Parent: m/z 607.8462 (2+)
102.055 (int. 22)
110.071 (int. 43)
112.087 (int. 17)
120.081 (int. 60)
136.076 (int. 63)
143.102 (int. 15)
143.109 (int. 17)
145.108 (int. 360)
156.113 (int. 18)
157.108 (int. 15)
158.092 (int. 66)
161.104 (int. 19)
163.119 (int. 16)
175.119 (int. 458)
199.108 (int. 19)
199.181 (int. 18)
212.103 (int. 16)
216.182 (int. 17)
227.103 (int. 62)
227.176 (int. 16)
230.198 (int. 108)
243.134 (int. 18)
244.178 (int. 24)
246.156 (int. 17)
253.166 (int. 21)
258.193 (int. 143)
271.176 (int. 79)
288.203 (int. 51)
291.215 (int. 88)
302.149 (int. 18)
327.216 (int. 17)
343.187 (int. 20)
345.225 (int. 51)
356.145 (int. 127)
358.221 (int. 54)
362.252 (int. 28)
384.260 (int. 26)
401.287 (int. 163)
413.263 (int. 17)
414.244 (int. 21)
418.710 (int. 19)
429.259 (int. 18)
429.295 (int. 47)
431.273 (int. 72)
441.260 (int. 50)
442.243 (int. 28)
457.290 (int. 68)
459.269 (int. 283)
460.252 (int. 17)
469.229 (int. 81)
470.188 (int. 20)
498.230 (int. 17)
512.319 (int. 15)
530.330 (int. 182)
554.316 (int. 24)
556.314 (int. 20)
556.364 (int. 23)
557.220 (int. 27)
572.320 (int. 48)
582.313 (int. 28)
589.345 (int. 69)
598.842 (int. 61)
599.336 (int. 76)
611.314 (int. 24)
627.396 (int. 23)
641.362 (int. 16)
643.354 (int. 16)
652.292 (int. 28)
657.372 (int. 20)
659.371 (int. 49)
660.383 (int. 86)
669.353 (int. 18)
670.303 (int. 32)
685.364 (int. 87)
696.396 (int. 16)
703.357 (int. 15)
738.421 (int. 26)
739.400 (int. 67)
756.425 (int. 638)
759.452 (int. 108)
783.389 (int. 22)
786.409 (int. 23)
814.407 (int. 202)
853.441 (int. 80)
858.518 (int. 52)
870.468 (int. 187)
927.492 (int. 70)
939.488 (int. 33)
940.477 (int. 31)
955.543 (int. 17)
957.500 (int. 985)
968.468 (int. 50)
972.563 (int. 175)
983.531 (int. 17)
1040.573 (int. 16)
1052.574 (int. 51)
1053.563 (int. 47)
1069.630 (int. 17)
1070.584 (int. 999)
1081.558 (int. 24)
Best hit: [+144.1021]-LSNPEELLR
Match probability: 99%
Matched intensity: 65%
Backbone bonds with an ion: 8 of 8
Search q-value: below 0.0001
Protein: Chaperonin containing TCP1 subunit 8-like 1 (Cct8l1, Q80YT3)
Position in protein: 270-278
Protein's organism: Mus musculus
Order not fixed by the main ion series: none
Ions assigned: 102.055 = imm E | 112.087 = imm R-NH3 | 145.108 = tag ion | 157.108 = y1-H2O | 158.092 = y1-NH3 | 175.119 = y1 | 199.108 = internal-PE-CO | 199.181 = internal-LL-CO | 212.103 = internal-NP | 227.103 = internal-PE | 227.176 = internal-LL | 230.198 = a1 | 243.134 = internal-EL | 258.193 = b1 | 271.176 = y2-NH3 | 288.203 = y2 | 327.216 = b2-H2O | 345.225 = b2 | 356.145 = internal-PEE | 384.260 = y3-NH3 | 401.287 = y3 | 431.273 = a3 | 441.260 = b3-H2O | 442.243 = b3-NH3 | 459.269 = b3 | 469.229 = internal-PEEL | 470.188 = internal-NPEE | 512.319 = y4-H2O | 530.330 = y4 | 582.313 = internal-PEELL | 598.842 = parent-H2O++ | 599.336 = parent-NH3++ | 641.362 = y5-H2O | 657.372 = a5 | 659.371 = y5 | 685.364 = b5 | 738.421 = y6-H2O | 739.400 = y6-NH3 | 756.425 = y6 | 786.409 = a6 | 814.407 = b6 | 853.441 = y7-NH3 | 870.468 = y7 | 927.492 = b7 | 939.488 = y8-H2O | 940.477 = y8-NH3 | 957.500 = y8 | 1040.573 = b8

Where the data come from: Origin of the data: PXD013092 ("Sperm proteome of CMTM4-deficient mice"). The sample was taken from Mus musculus. Recorded for this sample: material: sperm; itraq mix: Cmtm4 knockout and wild type. Digestion: trypsin. Spectrometer: Q Exactive.